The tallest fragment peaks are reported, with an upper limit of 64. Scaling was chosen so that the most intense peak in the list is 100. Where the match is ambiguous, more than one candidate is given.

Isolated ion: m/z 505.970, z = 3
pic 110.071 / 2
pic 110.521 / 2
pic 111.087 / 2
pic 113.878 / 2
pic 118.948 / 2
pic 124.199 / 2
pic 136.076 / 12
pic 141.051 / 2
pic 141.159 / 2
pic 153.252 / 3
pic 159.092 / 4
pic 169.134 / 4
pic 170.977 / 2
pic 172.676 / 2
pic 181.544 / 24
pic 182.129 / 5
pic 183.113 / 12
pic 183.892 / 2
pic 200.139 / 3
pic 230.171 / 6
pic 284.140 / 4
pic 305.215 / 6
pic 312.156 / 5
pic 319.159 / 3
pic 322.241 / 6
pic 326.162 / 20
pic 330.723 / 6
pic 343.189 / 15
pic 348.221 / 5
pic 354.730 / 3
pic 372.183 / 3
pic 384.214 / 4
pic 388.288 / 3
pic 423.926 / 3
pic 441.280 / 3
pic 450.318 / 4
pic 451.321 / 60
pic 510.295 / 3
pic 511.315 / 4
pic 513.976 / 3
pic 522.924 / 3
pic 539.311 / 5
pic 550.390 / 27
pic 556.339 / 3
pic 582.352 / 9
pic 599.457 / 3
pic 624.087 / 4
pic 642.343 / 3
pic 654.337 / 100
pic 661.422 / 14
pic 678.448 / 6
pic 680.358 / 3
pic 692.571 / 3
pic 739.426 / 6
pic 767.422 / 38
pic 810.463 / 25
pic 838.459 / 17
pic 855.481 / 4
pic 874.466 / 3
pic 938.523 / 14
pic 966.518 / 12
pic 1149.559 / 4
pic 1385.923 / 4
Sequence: WRPVDLAQVK(+304.21) (confidence 0.99)
Explained intensity: 68% | Organism: Mus musculus | Observed mass: 1514.888 Da | Residues the ladder does not order: W1-R2, P3-V4
Annotated peaks:
- b(5)+, 654.337
- y(1)+, 451.321
- b(6)+, 767.422
- y(2)+, 550.390
- a(7)+, 810.463
- b(2)-NH3+, 326.162
- b(7)+, 838.459
- b(2)+, 343.189
- a(8)+, 938.523
- y(3)-NH3+, 661.422
- b(8)+, 966.518
- whole tag, 305.215
- y(3)+, 678.448
- a(6)+, 739.426
- b(4)+, 539.311
- PVD internal, 312.156
- a(4)+, 511.315
- b(6)++, 384.214
- W immonium, 159.092
- b(5)-NH3++, 319.159

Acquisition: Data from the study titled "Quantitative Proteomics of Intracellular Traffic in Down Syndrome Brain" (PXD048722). Species: Mus musculus. Sample conditions: strain: Ts65Dn x B6C3F1 offspring; material: cerebral cortex synaptic fraction; extract: Triton-insoluble synaptic fraction. Digestion: trypsin. Measured on Orbitrap Fusion.